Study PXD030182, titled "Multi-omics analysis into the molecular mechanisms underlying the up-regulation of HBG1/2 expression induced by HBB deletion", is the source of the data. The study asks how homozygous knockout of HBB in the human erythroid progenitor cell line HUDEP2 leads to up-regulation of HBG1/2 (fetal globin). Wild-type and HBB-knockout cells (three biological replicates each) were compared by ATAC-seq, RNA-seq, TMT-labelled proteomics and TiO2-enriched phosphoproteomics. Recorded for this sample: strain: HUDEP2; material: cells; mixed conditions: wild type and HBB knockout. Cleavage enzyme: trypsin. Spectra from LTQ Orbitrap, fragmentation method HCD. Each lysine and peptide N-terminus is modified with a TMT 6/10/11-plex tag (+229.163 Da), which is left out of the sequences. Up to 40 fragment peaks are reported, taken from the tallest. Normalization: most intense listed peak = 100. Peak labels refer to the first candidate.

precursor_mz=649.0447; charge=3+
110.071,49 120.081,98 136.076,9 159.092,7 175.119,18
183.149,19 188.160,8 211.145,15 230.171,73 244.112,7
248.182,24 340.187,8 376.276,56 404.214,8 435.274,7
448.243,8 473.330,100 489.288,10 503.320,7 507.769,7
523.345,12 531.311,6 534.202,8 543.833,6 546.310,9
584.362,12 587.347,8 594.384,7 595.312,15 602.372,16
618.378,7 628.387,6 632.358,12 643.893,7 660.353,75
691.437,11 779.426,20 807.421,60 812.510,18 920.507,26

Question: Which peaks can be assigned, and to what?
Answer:
m/z 120.08: immonium F
m/z 183.15: internal PL-CO
m/z 211.15: internal PL
m/z 230.17: cleaved tag
m/z 340.19: internal PLE
m/z 376.28: y1
m/z 473.33: y2
m/z 489.29: b3
m/z 546.31: b4
m/z 584.36: y3-H2O
m/z 602.37: y3
m/z 632.36: a5
m/z 660.35: b5
m/z 779.43: a6
m/z 807.42: b6
m/z 812.51: y5
m/z 920.51: b7

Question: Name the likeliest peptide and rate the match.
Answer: STAGNFLVNPLEPK - high, 99%

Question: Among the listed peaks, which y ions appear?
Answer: y1, y2, y3 and y5.

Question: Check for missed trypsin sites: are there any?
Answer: None were missed.

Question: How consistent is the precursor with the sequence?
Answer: Compared with the calculated m/z (649.0435), the error amounts to +1.9 ppm.

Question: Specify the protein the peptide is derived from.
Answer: SRSF protein kinase 1 (SRPK1, Q96SB4), residues 473 to 486.